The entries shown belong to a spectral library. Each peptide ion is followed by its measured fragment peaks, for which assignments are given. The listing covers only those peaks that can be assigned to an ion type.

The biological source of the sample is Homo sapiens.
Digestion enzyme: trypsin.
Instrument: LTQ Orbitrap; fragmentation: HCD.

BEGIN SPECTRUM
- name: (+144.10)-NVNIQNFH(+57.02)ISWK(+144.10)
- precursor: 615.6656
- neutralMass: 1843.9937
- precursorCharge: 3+
M/Z & RelativeIntensity & Annotation \\
564.328 & 1.000 & y3 \\
291.216 & 0.911 & y1 \\
677.412 & 0.569 & y4 \\
472.266 & 0.506 & b3 \\
120.081 & 0.425 & imm(F) \\
110.071 & 0.423 & imm(H) \\
477.297 & 0.420 & y2 \\
585.349 & 0.192 & b4 \\
827.449 & 0.143 & b6 \\
259.155 & 0.135 & b1 \\
308.172 & 0.131 & internal H(+57.02)I \\
713.411 & 0.129 & b5 \\
342.156 & 0.096 & internal FH(+57.02) \\
436.250 & 0.089 & y5^2+ \\
280.177 & 0.085 & internal H(+57.02)I-28 \\
358.224 & 0.079 & b2 \\
159.091 & 0.069 & imm(W) \\
974.521 & 0.060 & b7 \\
557.353 & 0.054 & a4 \\
444.268 & 0.052 & a3 \\
330.227 & 0.051 & a2 \\
460.268 & 0.051 & y2-17 \\
584.805 & 0.050 & b8^2+ \\
622.327 & 0.045 & y8-17^2+ \\
610.000 & 0.043 & parent-17^3+ \\
871.496 & 0.043 & y5 \\
END SPECTRUM
Confidence: good